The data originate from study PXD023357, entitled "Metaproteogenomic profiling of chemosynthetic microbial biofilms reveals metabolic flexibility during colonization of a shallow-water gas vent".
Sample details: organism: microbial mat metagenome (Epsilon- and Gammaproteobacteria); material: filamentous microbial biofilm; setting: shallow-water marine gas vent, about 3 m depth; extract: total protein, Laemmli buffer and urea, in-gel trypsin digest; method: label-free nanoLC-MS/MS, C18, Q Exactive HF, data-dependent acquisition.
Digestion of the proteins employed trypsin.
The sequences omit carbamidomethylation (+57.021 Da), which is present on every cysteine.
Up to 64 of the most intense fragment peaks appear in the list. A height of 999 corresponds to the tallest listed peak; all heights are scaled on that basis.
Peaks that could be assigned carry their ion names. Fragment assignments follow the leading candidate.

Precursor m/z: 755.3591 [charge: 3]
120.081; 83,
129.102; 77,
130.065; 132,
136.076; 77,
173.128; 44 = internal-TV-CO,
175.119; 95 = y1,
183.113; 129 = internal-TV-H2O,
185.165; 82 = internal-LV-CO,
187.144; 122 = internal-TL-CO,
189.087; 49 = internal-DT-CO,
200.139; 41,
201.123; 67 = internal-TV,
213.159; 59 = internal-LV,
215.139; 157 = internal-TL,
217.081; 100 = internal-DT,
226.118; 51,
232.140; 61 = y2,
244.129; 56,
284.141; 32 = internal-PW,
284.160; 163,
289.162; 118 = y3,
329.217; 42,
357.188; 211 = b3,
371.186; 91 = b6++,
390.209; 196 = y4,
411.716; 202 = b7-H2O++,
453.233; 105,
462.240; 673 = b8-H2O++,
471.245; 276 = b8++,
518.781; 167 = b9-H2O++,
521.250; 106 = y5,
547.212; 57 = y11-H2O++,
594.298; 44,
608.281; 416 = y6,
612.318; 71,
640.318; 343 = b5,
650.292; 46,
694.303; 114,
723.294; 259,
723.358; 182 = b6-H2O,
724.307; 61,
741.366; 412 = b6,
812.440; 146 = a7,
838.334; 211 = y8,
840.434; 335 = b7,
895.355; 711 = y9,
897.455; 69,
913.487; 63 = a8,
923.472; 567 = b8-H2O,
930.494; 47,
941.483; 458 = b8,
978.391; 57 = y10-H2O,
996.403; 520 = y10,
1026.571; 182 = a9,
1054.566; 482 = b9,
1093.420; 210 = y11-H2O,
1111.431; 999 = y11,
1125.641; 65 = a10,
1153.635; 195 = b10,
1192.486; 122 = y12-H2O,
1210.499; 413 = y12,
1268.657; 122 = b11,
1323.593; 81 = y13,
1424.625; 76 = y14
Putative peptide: RAEPWTVTLVDTGDDSMTGGR - very high, 99%
PTMs: none
Elemental formula: C94H150N28O35S
Monoisotopic mass: 2263.0539 Da
Precursor mass error: +0.7 ppm
Matched intensity: 87%
Observed mass: 2263.055 Da